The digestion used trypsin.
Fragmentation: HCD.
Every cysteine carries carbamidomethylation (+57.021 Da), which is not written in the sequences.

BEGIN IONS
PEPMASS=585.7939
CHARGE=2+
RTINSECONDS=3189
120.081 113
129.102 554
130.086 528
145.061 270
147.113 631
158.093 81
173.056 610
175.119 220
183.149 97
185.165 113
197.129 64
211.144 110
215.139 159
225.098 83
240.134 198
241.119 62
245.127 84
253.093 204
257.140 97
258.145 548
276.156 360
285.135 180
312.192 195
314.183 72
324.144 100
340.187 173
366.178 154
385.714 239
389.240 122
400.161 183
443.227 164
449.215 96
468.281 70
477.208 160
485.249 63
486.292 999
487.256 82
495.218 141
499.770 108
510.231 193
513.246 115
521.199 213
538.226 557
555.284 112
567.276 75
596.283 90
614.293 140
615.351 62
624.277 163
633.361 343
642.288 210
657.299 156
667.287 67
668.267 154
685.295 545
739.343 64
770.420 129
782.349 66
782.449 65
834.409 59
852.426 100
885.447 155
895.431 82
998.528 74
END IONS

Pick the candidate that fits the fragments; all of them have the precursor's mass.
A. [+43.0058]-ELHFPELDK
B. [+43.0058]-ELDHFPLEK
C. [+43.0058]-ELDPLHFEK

Final answer: B, [+43.0058]-ELDHFPLEK.

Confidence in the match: 0.99
Peak assignments: 120.081 [imm(F)] | 129.102 [y1-H2O] | 130.086 [y1-NH3] | 145.061 [a1] | 147.113 [y1] | 173.056 [b1] | 183.149 [int(PL-CO)] | 211.144 [int(PL)] | 225.098 [int(DH-CO)] | 245.127 [int(FP)] | 253.093 [int(DH)] | 257.140 [int(HF-CO)] | 258.145 [a2] | 276.156 [y2] | 285.135 [int(HF)] | 340.187 [int(PLE)] | 366.178 [int(LDH)] | 385.714 [y6++] | 389.240 [y3] | 400.161 [int(DHF)] | 443.227 [y7++] | 468.281 [y4-H2O] | 486.292 [y4] | 487.256 [int(FPLE)] | 499.770 [y8++] | 510.231 [a4] | 513.246 [int(LDHF)] | 538.226 [b4] | 615.351 [y5-H2O] | 633.361 [y5] | 657.299 [a5] | 667.287 [b5-H2O] | 685.295 [b5] | 770.420 [y6] | 782.349 [b6] | 885.447 [y7] | 895.431 [b7] | 998.528 [y8]